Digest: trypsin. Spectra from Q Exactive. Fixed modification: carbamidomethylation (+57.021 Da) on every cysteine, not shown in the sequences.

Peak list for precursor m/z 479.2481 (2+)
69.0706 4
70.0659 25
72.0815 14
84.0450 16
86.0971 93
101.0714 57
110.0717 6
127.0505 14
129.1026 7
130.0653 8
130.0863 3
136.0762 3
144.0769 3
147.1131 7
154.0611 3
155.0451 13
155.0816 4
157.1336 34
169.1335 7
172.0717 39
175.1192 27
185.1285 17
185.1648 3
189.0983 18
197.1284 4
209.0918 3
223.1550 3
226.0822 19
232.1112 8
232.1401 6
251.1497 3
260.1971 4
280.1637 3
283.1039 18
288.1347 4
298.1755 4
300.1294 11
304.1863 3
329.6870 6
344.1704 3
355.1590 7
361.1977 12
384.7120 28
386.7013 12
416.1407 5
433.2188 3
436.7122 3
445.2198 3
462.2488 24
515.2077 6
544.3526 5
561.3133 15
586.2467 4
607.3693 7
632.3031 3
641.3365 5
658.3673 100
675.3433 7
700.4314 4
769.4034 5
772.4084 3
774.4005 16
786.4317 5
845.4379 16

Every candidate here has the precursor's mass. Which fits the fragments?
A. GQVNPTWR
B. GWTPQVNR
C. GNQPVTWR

Candidate C, GNQPVTWR. Number of matched b and y ions: 5 for A, 1 for B and 9 for C.

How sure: very strong, 99%
Peaks accounted for: 658.3673 = y5, 101.0714 = immonium Q, 172.0717 = b2, 384.7120 = y6-H2O²⁺, 175.1192 = y1, 70.0659 = immonium P, 462.2488 = y3, 283.1039 = b3-NH3, 84.0450 = immonium Q-NH3, 561.3133 = y4, 72.0815 = immonium V, 155.0451 = b2-NH3, 361.1977 = y2, 300.1294 = b3, 169.1335 = internal PV-CO, 329.6870 = y5²⁺, 769.4034 = y6-NH3, 641.3365 = y5-NH3, 786.4317 = y6, 197.1284 = internal PV, 298.1755 = internal PVT, 288.1347 = internal TW, 280.1637 = internal PVT-H2O, 445.2198 = y3-NH3, 154.0611 = b2-H2O, 144.0769 = a2, 344.1704 = y2-NH3